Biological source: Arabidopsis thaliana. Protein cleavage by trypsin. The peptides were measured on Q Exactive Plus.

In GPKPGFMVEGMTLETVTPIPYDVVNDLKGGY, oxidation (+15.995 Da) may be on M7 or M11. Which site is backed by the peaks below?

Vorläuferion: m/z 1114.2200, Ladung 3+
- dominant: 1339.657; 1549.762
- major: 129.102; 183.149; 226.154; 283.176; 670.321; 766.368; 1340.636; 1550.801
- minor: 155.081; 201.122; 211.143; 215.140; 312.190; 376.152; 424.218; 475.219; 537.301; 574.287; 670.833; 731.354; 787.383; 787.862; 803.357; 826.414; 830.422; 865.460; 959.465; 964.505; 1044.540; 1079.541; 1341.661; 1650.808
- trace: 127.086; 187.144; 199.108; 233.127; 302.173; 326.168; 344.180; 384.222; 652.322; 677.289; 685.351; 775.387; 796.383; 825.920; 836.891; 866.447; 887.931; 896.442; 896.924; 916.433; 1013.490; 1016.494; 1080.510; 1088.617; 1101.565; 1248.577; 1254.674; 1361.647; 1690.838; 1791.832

The fragment evidence, b7 at 731.354, b8 at 830.422 and b9 at 959.465, agrees with M7 but not with M11. The modification is on M7: GPKPGFM(ox)VEGMTLETVTPIPYDVVNDLKGGY.

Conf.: secure
Marked peaks: a2 = 127.09, b2 = 155.08, PI-CO internal = 183.15, TL-CO internal = 187.14, TP internal = 199.11, TV internal = 201.12, PI internal = 211.14, TL internal = 215.14, PK internal = 226.15, b3 = 283.18, TPI internal = 312.19, TLE-H2O internal = 326.17, TLE internal = 344.18, M(ox)VE internal = 376.15, y4 = 424.22, MTLE internal = 475.22, y5 = 537.30, PYDVV internal = 574.29, y6 = 652.32, y12^2 = 670.32, PIPYDV internal = 685.35, b7 = 731.35, y7 = 766.37, y14^2 = 775.39, b15-H2O^2 = 787.38, b15-NH3^2 = 787.86, b15^2 = 796.38, y15^2 = 825.92, b8 = 830.42, b16-H2O^2 = 836.89, y16-H2O^2 = 866.45, b17-NH3^2 = 887.93, b17^2 = 896.44, b9 = 959.47, y9 = 964.51, b10 = 1016.49, y10 = 1079.54, b12 = 1248.58, y12 = 1339.66, b13 = 1361.65, y14 = 1549.76, y15 = 1650.81, b16 = 1690.84, b17 = 1791.83